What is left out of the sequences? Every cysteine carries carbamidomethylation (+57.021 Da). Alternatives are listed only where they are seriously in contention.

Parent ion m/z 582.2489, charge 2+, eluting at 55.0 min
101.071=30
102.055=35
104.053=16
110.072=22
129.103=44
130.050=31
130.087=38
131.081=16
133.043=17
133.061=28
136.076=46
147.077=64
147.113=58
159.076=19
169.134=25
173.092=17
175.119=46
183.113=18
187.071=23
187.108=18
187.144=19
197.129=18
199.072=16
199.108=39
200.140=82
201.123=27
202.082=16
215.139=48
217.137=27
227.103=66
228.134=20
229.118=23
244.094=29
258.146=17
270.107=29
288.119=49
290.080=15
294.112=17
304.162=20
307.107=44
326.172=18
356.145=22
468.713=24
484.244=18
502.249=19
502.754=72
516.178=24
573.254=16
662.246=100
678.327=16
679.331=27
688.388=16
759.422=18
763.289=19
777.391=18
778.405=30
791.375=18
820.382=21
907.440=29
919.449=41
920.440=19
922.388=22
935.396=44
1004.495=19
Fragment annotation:
* 147.077 = y1 +Q
* 307.107 = y2 +C
* 662.246 = y5 +PEE
* 763.289 = y6 +T
* 187.071 = b2 +AD
* 288.119 = b3 +T
* 502.249 = b5 +LT
* 130.050 = y1-NH3
* 290.080 = y2-NH3
* 270.107 = b3-H2O
* 484.244 = b5-H2O
* 159.076 = a2
* 356.145 = internal PEE
* 516.178 = internal PEEC
* 101.071 = immonium Q
* 102.055 = immonium E
* 133.043 = immonium C(cam)
Top candidate: ADTLTPEECQ, 99%
PTMs: only the fixed ones | Elemental formula: C46H74N12O21S | Calculated monoisotopic mass: 1162.4812 Da | Precursor mass error: +1.7 ppm | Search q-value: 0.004 | Neutral mass: 1162.483 Da | Order not fixed by the main ion series: A1-D2, P6-E8

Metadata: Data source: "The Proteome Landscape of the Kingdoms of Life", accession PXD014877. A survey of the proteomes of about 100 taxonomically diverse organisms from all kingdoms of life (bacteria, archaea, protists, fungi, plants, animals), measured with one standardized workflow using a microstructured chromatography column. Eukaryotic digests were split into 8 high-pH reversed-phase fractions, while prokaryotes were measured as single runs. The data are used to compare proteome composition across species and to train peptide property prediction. The sample: organism: Gallus gallus; fraction: high-pH fraction 7. The proteins had been digested by trypsin. Which instrument and fragmentation? Q Exactive and HCD.